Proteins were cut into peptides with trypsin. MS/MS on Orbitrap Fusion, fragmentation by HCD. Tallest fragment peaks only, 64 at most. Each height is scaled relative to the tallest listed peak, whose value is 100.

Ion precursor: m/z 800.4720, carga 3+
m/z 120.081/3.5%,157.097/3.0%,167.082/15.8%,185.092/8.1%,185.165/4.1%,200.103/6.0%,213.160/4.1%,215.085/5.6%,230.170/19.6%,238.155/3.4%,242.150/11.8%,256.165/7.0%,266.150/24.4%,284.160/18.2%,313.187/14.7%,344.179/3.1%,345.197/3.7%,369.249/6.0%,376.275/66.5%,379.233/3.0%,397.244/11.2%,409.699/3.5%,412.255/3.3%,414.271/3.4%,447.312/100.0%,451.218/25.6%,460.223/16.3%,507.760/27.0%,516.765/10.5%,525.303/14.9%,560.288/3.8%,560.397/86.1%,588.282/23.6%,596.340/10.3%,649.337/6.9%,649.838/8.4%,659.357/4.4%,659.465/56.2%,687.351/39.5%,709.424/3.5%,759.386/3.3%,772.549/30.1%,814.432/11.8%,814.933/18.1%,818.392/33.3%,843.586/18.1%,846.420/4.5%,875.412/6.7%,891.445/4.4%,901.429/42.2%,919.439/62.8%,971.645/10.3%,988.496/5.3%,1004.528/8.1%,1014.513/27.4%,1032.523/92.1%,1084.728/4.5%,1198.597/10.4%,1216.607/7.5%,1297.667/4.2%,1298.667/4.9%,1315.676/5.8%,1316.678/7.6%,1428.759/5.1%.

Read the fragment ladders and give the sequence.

Precursor m/z = 800.4720, charge = 3+, neutral mass = 2398.394 Da.

Here is the y series, read from the C-terminus and starting from water plus a proton (19.018):
y1 376.275: +357.257 = K(+229.16)
y2 447.312: +71.037 = A
y3 560.397: +113.085 = L/I
y4 659.465: +99.068 = V
y5 772.549: +113.084 = L/I
y6 843.586: +71.037 = A
y7 971.645: +128.059 = Q
y8 1084.728: +113.083 = L/I
From the final y ion to the full peptide (MH+): 1314.67 = residues left unassigned

The b ions, taken from the N-terminus, build up from a proton (1.007):
b1 345.197: +344.190 = D with the terminal +229.16
b3 588.282: +243.085 = a gap (could be D + Q, or E + N, or G + W, in either order)
b4 687.351: +99.069 = V
b5 818.392: +131.041 = M
b6 919.439: +101.047 = T
b7 1032.523: +113.084 = L/I
b9 1216.607: +184.084 = a gap (could be P + S, in either order)
b10 1315.676: +99.069 = V
b11 1428.759: +113.083 = L/I

Putting the steps together: (tmt)-D[gap 243.085]VMTL[gap 184.084]VLQALVLAK(tmt). This is not a full sequence. L = Leu or Ile.

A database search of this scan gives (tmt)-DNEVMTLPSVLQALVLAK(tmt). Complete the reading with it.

243.085: NE, 243.086 by calculation
184.084: PS, 184.085 by calculation
The whole peptide comes to 2398.391 Da, against 2398.394 measured.

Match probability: 99%
Ions assigned: internal PS-CO at 157.10, internal PS-H2O at 167.08, internal PS at 185.09, internal VL-CO at 185.17, internal QA at 200.10, internal VL at 213.16, intact tag at 230.17, internal LQ at 242.15, internal PSV-H2O at 266.15, internal PSV at 284.16, internal LQA at 313.19, b1 at 345.20, y1 at 376.28, internal LPSV at 397.24, internal VLQA at 412.26, y2 at 447.31, internal PSVLQ at 525.30, a3 at 560.29, y3 at 560.40, b3 at 588.28, internal PSVLQA at 596.34, a4 at 659.36, y4 at 659.47, b4 at 687.35, y5 at 772.55, b5 at 818.39, y6 at 843.59, a6 at 891.45, b6-H2O at 901.43, b6 at 919.44, y7 at 971.65, a7 at 1004.53, b7-H2O at 1014.51, b7 at 1032.52, y8 at 1084.73, b9-H2O at 1198.60, b9 at 1216.61, b10-H2O at 1297.67, b10-H2O isotope at 1298.67, b10 at 1315.68, b10 isotope at 1316.68, b11 at 1428.76